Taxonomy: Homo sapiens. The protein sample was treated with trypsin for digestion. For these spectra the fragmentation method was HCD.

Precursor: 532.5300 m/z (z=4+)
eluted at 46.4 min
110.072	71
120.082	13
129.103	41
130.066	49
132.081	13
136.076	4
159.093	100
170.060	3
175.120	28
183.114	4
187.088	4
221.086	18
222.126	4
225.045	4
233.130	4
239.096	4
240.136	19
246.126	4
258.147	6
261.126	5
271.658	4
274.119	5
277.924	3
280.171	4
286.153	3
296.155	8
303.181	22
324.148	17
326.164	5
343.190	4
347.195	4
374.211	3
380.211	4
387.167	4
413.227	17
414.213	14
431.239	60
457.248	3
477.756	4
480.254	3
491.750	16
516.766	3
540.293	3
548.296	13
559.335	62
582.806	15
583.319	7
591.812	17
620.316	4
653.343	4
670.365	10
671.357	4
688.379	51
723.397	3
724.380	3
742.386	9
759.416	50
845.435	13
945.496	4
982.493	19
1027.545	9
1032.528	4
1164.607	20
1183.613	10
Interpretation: HWRPYLELSWAEKQQR (prob. 0.99)
PTMs: none; Molecular formula: C98H143N29O25; Monoisotopic mass: 2126.0810 Da; Species: Homo sapiens
Fragment assignments:
175.120: y1
303.181: y2
431.239: y3
559.335: y4
280.171: y4++
688.379: y5
759.416: y6
380.211: y6++
945.496: y7
1032.528: y8
516.766: y8++
324.148: b2
480.254: b3
982.493: b7
491.750: b7++
548.296: b8++
591.812: b9++
286.153: y2-NH3
413.227: y3-H2O
414.213: y3-NH3
271.658: y4-NH3++
670.365: y5-H2O
671.357: y5-NH3
742.386: y6-NH3
1164.607: b9-H2O
582.806: b9-H2O++
296.155: a2
233.130: internal-PY-CO
240.136: internal-EK-H2O
246.126: internal-SW-CO
258.147: internal-EK
261.126: internal-PY
274.119: internal-SW
343.190: internal-WR
374.211: internal-PYL
387.167: internal-WAE
110.072: H immonium
136.076: Y immonium
159.093: W immonium